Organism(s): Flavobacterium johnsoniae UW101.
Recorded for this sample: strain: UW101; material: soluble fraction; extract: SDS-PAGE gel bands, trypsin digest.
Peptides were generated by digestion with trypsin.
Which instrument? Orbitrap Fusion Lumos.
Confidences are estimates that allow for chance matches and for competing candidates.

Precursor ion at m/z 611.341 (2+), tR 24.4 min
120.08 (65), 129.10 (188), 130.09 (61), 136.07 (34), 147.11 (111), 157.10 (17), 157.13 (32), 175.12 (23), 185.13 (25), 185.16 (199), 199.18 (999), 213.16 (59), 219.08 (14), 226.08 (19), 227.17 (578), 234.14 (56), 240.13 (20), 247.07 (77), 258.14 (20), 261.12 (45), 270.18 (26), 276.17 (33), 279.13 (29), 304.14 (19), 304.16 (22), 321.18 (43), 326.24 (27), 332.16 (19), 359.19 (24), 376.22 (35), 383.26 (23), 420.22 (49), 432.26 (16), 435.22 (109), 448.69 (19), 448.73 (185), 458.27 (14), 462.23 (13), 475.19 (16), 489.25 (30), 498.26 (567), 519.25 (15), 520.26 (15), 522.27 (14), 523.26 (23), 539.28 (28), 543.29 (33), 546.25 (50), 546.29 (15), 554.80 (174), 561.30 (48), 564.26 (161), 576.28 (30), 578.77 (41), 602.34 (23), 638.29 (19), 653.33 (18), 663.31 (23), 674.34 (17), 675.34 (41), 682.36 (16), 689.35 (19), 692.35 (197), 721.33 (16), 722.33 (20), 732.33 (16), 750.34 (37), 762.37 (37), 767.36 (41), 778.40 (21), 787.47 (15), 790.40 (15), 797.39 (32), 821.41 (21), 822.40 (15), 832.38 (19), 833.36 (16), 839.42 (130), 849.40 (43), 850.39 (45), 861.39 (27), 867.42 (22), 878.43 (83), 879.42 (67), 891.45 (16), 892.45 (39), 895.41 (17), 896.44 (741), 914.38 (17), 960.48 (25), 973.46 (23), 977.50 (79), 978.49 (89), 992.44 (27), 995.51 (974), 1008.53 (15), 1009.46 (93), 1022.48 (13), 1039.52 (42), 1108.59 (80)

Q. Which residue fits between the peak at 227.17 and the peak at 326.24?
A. Spacing 99.07 -> valine (V), residue mass 99.07.

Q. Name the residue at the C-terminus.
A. Lysine, symbol K.

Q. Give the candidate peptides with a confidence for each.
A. IIVGFKENSSK
Confidence in the match: confident
Competing matches: nothing close

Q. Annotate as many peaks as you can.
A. 199.18 = a2, 995.51 = y9, 896.44 = y8, 227.17 = b2, 498.26 = y9++, 185.16 = int. IV-CO, 692.35 = y6, 129.10 = y1-H2O, 448.73 = y8++, 554.80 = y10++, 564.26 = y5, 839.42 = y7, 147.11 = y1, 435.22 = y4, 978.49 = y9-NH3, 878.43 = y8-H2O, 1108.59 = y10, 977.50 = y9-H2O, 879.42 = y8-NH3, 120.08 = immonium F, 130.09 = y1-NH3, 213.16 = int. IV, 234.14 = y2, 546.25 = y5-H2O, 420.22 = y7++, 321.18 = y3, 276.17 = int. FK, 489.25 = y9-H2O++, 326.24 = b3, 270.18 = int. IVG, 383.26 = b4, 602.34 = precursor-H2O++, 304.16 = int. VGF, 821.41 = y7-H2O, 258.14 = int. KE, 240.13 = int. KE-H2O, 674.34 = y6-H2O, 157.10 = int. VG, 432.26 = int. VGFK, 787.47 = b7, 546.29 = y10-NH3++, 822.40 = y7-NH3, 462.23 = int. GFKE

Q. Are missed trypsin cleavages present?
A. 1 altogether: after K6.

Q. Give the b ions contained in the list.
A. b2, b3, b4 and b7.

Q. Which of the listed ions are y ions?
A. y1, y2, y3, y4, y5, y6, y7, y8, y9 and y10.